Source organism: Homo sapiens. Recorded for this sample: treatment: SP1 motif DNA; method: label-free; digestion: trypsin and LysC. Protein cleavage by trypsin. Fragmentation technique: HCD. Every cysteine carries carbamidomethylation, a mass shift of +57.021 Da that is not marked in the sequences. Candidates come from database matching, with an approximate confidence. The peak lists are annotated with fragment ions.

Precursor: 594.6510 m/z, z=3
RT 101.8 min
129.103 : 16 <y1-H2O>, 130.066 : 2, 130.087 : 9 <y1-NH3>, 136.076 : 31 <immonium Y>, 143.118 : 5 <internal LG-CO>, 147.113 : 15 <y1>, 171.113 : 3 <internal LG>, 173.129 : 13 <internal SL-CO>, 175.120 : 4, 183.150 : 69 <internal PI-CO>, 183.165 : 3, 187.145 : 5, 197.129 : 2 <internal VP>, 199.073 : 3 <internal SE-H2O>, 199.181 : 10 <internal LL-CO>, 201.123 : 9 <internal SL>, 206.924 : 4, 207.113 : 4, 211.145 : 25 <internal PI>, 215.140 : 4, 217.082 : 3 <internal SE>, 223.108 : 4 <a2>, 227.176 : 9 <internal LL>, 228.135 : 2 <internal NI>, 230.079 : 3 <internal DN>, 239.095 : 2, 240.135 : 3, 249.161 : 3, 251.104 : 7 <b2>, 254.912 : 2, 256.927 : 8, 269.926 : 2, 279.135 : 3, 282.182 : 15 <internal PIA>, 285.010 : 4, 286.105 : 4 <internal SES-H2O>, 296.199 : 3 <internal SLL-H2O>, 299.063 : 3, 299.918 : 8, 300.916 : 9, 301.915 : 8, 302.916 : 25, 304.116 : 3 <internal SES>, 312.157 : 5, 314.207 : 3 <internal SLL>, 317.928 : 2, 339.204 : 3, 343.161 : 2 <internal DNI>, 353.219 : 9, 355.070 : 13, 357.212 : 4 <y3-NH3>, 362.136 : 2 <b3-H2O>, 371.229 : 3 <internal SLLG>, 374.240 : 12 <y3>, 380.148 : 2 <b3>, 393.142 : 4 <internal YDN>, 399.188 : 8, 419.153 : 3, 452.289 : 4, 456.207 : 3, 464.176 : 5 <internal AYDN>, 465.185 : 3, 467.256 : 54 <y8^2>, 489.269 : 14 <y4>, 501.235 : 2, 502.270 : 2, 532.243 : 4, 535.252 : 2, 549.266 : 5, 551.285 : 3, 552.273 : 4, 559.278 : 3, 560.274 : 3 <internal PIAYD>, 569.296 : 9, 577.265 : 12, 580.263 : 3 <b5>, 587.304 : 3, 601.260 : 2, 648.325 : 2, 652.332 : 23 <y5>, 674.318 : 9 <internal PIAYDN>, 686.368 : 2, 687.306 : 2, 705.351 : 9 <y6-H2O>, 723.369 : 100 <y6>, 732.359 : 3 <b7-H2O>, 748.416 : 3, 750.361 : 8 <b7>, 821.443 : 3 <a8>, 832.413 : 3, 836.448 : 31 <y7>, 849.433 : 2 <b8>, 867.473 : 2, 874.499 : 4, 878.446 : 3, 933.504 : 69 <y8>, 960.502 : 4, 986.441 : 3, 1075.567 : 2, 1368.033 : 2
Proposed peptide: YSESLLGVPIAYDNIK
ID confidence: very strong
Modified residues: none
Formula: C82H128N18O26
Precursor mass error: +3.6 ppm
Backbone bonds with an ion: 11 of 15
From protein: DNA-directed RNA polymerase I subunit RPA43 (POLR1F, Q3B726)
Protein positions: 82-97
Species: Homo sapiens
Precursor neutral mass: 1780.931 Da